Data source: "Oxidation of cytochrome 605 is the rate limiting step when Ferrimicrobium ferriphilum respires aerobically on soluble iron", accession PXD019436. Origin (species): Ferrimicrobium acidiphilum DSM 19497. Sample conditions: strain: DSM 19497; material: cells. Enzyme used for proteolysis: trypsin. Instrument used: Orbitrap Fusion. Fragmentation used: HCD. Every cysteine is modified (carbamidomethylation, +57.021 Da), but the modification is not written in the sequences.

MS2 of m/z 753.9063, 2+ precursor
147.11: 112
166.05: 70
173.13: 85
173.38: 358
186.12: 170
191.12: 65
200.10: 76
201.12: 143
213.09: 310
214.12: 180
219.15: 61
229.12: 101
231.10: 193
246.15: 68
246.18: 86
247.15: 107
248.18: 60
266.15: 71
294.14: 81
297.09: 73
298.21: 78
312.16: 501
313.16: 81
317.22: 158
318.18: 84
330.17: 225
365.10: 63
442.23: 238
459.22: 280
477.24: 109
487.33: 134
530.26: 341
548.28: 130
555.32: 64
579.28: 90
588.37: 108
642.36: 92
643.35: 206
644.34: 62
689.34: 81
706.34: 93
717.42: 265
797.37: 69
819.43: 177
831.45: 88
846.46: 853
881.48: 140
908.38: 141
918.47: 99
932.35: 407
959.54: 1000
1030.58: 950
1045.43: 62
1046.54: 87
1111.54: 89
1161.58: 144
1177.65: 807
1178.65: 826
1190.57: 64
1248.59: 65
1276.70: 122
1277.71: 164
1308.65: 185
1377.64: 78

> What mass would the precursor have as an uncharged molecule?
Taking the proton mass 1.00728 off the m/z and then multiplying by 2 gives 1505.798 Da.

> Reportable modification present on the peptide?
No reportable modification.

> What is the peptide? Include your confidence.
ETVFALEETGIAVK
Estimated probability: 0.99

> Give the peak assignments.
[(147.11, "y1+"), (173.13, "internal-TV-CO"), (201.12, "internal-TV"), (213.09, "b2-H2O+"), (219.15, "internal-VF-CO"), (231.10, "b2+"), (246.18, "y2+"), (247.15, "internal-VF"), (312.16, "b3-H2O+"), (317.22, "y3+"), (318.18, "internal-VFA"), (330.17, "b3+"), (459.22, "b4-H2O+"), (477.24, "b4+"), (487.33, "y5+"), (530.26, "b5-H2O+"), (548.28, "b5+"), (588.37, "y6+"), (643.35, "b6-H2O+"), (717.42, "y7+"), (846.46, "y8+"), (959.54, "y9+"), (1030.58, "y10+"), (1177.65, "y11+"), (1178.65, "y11+ iso1")]

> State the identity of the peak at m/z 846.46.
m/z: 846.46 | Ion: y8+ | Description: the last 8 residues (EETGIAVK), charge 1+

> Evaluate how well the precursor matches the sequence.
With a calculated m/z of 753.9061, the error comes to +0.2 ppm.

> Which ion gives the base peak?
The ion at m/z 959.54 is y9+, corresponding to the last 9 residues (LEETGIAVK), charge 1+.